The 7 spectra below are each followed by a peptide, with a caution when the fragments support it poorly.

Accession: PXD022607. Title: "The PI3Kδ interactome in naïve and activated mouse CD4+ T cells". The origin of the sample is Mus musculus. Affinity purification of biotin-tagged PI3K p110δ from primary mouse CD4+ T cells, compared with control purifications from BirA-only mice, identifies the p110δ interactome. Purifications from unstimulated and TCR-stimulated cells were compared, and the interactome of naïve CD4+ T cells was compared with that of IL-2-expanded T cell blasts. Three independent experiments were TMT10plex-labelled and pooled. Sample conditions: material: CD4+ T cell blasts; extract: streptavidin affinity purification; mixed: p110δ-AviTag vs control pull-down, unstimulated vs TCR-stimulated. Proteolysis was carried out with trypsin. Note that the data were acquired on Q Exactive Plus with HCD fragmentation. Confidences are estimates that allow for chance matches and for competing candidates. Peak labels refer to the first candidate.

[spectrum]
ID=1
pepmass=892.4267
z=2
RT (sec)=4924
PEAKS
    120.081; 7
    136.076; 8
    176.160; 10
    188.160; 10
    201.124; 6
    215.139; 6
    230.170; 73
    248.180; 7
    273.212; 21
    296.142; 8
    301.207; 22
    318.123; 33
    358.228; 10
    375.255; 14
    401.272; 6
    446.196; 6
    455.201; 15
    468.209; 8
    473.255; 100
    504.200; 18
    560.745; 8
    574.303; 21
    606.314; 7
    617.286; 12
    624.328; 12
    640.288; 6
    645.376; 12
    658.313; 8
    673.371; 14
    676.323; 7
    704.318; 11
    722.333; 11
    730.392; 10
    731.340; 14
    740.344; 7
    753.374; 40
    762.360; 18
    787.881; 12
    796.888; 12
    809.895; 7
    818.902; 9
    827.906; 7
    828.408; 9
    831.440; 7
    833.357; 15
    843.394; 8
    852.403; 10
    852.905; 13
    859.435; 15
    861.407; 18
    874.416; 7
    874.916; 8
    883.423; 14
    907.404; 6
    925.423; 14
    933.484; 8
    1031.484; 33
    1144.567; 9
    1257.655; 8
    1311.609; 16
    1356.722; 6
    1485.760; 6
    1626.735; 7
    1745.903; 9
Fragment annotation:
* 640.288 = y(5)
* 753.374 = y(6) +L
* 925.423 = y(8) +GD
* 1311.609 = y(12)
* 301.207 = b(1) +[TMT6plex]-A
* 358.228 = b(2) +G
* 473.255 = b(3) +D
* 574.303 = b(4) +T
* 673.371 = b(5) +V
* 730.392 = b(6) +G
* 859.435 = b(7) +E
* 1031.484 = b(9) +GD
* 1144.567 = b(10) +L
* 1257.655 = b(11) +L
* 1356.722 = b(12) +V
* 1485.760 = b(13) +E
* 273.212 = a(1)
* 645.376 = a(5)
* 831.440 = a(7)
* 883.423 = parent-H2O(2+)
* 201.124 = internal TV
* 230.170 = intact tag
Peptide call: [TMT6plex]-AGDTVGEGDLLVELE with a potassium ion in place of a proton (+37.956 Da); the site is not settled
P(correct): 0.90

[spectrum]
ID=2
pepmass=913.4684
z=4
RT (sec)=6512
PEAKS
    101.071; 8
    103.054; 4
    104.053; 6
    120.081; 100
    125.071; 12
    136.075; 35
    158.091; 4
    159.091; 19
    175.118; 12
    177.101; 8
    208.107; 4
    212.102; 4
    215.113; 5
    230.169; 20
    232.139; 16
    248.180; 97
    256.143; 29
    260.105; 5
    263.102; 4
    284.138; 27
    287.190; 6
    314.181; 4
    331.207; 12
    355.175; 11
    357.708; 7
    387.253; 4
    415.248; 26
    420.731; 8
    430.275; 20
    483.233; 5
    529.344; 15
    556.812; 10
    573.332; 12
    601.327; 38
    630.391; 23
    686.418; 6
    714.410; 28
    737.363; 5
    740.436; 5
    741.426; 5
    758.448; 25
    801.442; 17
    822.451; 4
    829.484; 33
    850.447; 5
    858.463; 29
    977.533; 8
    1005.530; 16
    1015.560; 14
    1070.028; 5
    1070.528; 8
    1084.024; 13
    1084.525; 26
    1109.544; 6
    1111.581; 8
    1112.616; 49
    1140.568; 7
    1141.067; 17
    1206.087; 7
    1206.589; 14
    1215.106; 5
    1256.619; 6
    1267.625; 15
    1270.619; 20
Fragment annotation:
* 175.118 = y(1) +R
* 287.190 = b(1) +[TMT6plex]-G
* 415.248 = b(2) +Q
* 601.327 = b(3) +W
* 714.410 = b(4) +L
* 801.442 = b(5) +S
* 858.463 = b(6) +G
* 1005.530 = b(7) +F
* 1267.625 = b(9) +FD
* 158.091 = y(1)-NH3
* 387.253 = a(2)
* 573.332 = a(3)
* 686.418 = a(4)
* 977.533 = a(7)
* 355.175 = internal PWA
* 483.233 = internal QPWA
* 101.071 = immonium Q
* 104.053 = immonium M
* 120.081 = immonium F
* 136.075 = immonium Y
* 159.091 = immonium W
* 230.169 = intact tag
Peptide call: [TMT6plex]-GQWLSGFFDYGSFSEIMQPWAQTVVVGRAR via the M+2 peak
P(correct): 0.85

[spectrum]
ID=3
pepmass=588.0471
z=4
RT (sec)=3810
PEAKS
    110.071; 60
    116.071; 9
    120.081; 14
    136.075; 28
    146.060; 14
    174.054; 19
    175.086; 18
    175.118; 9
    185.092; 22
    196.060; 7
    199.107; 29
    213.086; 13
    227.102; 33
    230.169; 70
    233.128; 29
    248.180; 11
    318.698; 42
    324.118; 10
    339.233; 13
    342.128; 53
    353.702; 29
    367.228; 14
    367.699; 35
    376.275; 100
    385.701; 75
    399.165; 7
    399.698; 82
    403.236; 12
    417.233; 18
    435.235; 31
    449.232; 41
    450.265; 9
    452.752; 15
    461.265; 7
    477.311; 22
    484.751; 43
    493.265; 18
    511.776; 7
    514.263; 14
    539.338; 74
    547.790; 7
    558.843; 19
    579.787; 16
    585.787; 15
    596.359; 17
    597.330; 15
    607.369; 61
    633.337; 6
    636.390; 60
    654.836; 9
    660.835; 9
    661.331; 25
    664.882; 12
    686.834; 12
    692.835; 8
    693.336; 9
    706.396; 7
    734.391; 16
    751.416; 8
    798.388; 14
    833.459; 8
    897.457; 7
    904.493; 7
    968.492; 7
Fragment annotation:
* 376.275 = y(1) +K[TMT6plex]
* 539.338 = y(2) +Y
* 636.390 = y(3) +P
* 318.698 = y(3)(2+)
* 751.416 = y(4) +D
* 367.228 = b(1) +[TMT6plex]-H
* 514.263 = b(2) +M[Oxidation]
* 661.331 = b(3) +F
* 798.388 = b(4) +H
* 399.698 = b(4)(2+)
* 897.457 = b(5) +V
* 449.232 = b(5)(2+)
* 968.492 = b(6) +A
* 484.751 = b(6)(2+)
* 579.787 = b(7)(2+) +W[Trp->Kynurenin]
* 686.834 = b(9)(2+) +VD
* 734.391 = y(4)-NH3
* 367.699 = y(4)-NH3(2+)
* 450.265 = b(2)-CH4SO
* 597.330 = b(3)-CH4SO
* 833.459 = b(5)-CH4SO
* 904.493 = b(6)-CH4SO
* 339.233 = a(1)
* 633.337 = a(3)
* 185.092 = internal DP-CO
* 199.107 = internal PE-CO
* 213.086 = internal DP
* 227.102 = internal PE
* 324.118 = internal DPE-H2O
* 342.128 = internal DPE
* 110.071 = immonium H
* 120.081 = immonium F
* 136.075 = immonium Y
* 230.169 = intact tag
Peptide call: [TMT6plex]-HM[Oxidation]FHVAW[Trp->Kynurenin]VDPEDPYK[TMT6plex]
P(correct): 0.90

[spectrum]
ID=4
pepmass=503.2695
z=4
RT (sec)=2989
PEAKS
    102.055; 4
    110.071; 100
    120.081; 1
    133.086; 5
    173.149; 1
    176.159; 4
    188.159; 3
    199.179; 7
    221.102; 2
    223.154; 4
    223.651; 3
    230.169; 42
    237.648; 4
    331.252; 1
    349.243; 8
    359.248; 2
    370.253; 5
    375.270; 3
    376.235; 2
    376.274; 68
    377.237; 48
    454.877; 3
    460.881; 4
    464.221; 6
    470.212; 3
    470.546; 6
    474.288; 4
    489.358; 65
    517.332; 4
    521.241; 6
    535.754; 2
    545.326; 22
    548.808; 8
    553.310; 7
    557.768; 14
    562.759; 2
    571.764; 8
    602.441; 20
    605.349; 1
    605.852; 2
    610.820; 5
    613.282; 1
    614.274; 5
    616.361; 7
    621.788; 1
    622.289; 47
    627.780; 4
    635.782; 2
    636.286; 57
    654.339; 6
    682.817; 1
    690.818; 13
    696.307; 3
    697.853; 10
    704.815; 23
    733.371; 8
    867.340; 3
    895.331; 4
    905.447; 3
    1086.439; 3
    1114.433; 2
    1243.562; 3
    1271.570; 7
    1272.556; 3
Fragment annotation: no assignments
Peptide call: unidentified

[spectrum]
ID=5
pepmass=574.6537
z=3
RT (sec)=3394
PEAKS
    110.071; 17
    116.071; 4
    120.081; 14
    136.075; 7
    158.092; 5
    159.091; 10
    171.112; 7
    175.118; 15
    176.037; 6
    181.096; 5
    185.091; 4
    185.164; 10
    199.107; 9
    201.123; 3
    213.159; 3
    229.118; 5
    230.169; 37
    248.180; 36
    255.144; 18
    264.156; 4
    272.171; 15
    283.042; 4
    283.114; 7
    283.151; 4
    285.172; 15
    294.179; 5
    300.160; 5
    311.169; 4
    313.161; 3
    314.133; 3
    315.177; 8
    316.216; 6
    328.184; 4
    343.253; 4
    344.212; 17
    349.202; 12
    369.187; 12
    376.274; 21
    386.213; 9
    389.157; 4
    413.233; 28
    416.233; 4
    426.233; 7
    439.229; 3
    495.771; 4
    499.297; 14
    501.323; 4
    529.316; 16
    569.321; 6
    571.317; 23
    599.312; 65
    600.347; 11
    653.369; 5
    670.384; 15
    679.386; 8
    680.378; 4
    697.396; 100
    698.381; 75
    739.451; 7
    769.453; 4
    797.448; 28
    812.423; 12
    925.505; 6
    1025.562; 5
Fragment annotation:
* 175.118 = y(1) +R
* 272.171 = y(2) +P
* 386.213 = y(3) +N
* 499.297 = y(4) +I
* 600.347 = y(5) +T
* 697.396 = y(6) +P
* 349.202 = y(6)(2+)
* 812.423 = y(7) +D
* 925.505 = y(8) +I
* 344.212 = b(2) +[TMT6plex]-GG
* 413.233 = b(3) +S[Dehydrated]
* 599.312 = b(4) +W
* 698.381 = b(5) +V
* 797.448 = b(6) +V
* 1025.562 = b(8) +ID
* 158.092 = y(1)-NH3
* 255.144 = y(2)-NH3
* 369.187 = y(3)-NH3
* 679.386 = y(6)-H2O
* 316.216 = a(2)
* 571.317 = a(4)
* 670.384 = a(5)
* 769.453 = a(6)
* 171.112 = internal PT-CO
* 181.096 = internal PT-H2O
* 185.164 = internal VI-CO
* 199.107 = internal PT
* 201.123 = internal ID-CO
* 213.159 = internal VI
* 229.118 = internal ID
* 314.133 = internal DPT
* 328.184 = internal VID
* 426.233 = internal PTIN
* 159.091 = immonium W
* 230.169 = intact tag
Peptide call: [TMT6plex]-GGS[Dehydrated]WVVIDPTINPR
P(correct): 0.90

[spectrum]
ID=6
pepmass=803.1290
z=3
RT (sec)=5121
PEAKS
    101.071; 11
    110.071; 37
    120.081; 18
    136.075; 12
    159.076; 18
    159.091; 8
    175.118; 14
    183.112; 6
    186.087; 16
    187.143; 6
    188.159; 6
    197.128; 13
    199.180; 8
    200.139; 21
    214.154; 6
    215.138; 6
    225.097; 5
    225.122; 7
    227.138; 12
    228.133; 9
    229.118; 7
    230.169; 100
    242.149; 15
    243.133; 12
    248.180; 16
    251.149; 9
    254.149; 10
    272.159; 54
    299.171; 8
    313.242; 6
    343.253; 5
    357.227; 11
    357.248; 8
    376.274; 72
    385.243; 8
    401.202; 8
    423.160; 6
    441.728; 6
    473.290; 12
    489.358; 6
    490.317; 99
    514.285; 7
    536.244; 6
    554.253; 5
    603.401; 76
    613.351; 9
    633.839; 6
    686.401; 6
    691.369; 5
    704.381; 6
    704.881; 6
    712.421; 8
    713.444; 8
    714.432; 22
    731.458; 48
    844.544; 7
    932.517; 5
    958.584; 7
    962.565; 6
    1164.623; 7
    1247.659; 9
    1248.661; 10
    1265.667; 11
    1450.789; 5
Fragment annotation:
* 376.274 = y(1) +K[TMT6plex]
* 490.317 = y(2) +N
* 603.401 = y(3) +L
* 731.458 = y(4) +Q
* 844.544 = y(5) +I
* 958.584 = y(6) +N
* 159.076 = b(2) +TG
* 272.159 = b(3) +L
* 385.243 = b(4) +I
* 514.285 = b(5) +E
* 613.351 = b(6) +V
* 712.421 = b(7) +V
* 962.565 = b(9) +LH
* 1164.623 = b(11) +SD
* 1265.667 = b(12) +T
* 473.290 = y(2)-NH3
* 713.444 = y(4)-H2O
* 714.432 = y(4)-NH3
* 254.149 = b(3)-H2O
* 1247.659 = b(12)-H2O
* 357.248 = a(4)
* 186.087 = internal AN
* 187.143 = internal TI-CO
* 197.128 = internal TI-H2O
* 200.139 = internal NI-CO
* 214.154 = internal IQ-CO
* 215.138 = internal TI
* 225.097 = internal HS
* 225.122 = internal IE-H2O
* 228.133 = internal NI
* 229.118 = internal EV
* 242.149 = internal IQ
* 243.133 = internal IE
* 251.149 = internal LH
* 299.171 = internal IAN
* 401.202 = internal DTIA
* 101.071 = immonium Q
* 110.071 = immonium H
* 230.169 = intact tag
* 1248.661 = b(12)-H2O 13C
Peptide call: TGLIEVVLHSDTIANIQLNK[TMT6plex]
P(correct): 0.99

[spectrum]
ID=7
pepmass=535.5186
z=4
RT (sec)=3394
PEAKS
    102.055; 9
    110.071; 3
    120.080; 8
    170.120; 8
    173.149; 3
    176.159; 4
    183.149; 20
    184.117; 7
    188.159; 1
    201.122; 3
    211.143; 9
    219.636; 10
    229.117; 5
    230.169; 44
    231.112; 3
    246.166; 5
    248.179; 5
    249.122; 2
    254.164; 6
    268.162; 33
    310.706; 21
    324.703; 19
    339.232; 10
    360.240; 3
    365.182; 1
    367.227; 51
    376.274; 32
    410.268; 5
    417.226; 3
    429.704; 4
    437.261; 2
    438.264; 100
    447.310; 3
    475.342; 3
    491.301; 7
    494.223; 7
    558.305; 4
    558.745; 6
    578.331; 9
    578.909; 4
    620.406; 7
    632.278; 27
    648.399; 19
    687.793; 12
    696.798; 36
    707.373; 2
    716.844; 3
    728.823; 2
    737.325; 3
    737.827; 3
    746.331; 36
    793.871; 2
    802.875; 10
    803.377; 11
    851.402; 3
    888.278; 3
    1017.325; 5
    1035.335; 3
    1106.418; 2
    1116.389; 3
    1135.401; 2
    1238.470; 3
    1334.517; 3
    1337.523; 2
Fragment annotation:
* 376.274 = y(1) +K[TMT6plex]
* 491.301 = y(2) +D
* 578.331 = y(3) +S
* 707.373 = y(4) +E
* 494.223 = y(6)(2+) +E[Cation:Na]E
* 558.745 = y(7)(2+) +E
* 632.278 = y(8)(2+) +F
* 696.798 = y(9)(2+) +E
* 746.331 = y(10)(2+) +V
* 802.875 = y(11)(2+) +L
* 851.402 = y(12)(2+) +P
* 367.227 = b(1) +[TMT6plex]-H
* 184.117 = b(1)(2+)
* 438.264 = b(2) +A
* 219.636 = b(2)(2+)
* 268.162 = b(3)(2+) +P
* 648.399 = b(4) +L
* 324.703 = b(4)(2+)
* 716.844 = b(10)(2+)
* 687.793 = y(9)-H2O(2+)
* 737.325 = y(10)-H2O(2+)
* 793.871 = y(11)-H2O(2+)
* 339.232 = a(1)
* 410.268 = a(2)
* 620.406 = a(4)
* 183.149 = internal PL-CO
* 201.122 = internal VE-CO
* 211.143 = internal PL
* 229.117 = internal VE
* 102.055 = immonium E
* 110.071 = immonium H
* 120.080 = immonium F
* 230.169 = intact tag
* 737.827 = y(10)-H2O(2+) 13C
* 803.377 = y(11)(2+) 13C
Peptide call: [TMT6plex]-HAPLVEFEEEESDK[TMT6plex], carrying a sodium ion in place of a proton (+21.982 Da) at an undetermined site
P(correct): 0.90